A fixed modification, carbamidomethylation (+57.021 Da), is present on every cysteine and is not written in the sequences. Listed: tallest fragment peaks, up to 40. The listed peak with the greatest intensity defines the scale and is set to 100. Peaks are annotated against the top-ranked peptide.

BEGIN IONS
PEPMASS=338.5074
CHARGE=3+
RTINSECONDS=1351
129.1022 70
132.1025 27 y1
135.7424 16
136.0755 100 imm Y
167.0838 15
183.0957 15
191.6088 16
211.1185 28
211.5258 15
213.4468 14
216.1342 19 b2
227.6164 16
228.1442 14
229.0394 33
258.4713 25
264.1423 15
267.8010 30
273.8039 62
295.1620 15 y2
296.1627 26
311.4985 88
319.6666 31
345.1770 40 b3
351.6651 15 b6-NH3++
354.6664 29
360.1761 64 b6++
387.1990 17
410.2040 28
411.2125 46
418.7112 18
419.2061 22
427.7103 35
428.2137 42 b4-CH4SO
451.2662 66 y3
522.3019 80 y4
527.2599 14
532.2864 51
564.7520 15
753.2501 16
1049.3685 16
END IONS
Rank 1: KSEM[Oxidation]ARYL
How sure: high
Modifications: oxidation on M4
Calculated monoisotopic mass: 1012.5012 Da
Error: -0.8 ppm
Intensity explained: 36%
Bonds covered: 6 of 7
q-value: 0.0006
Taxon: Homo sapiens

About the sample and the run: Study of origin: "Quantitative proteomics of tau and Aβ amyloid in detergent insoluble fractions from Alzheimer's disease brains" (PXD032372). Source organism: Homo sapiens. Sample conditions: material: frontal cortex; clinical group: Alzheimer's disease. Peptides were produced with Lys-N as the protease. Mass spectrometer: Orbitrap Eclipse. Fragmentation method: HCD.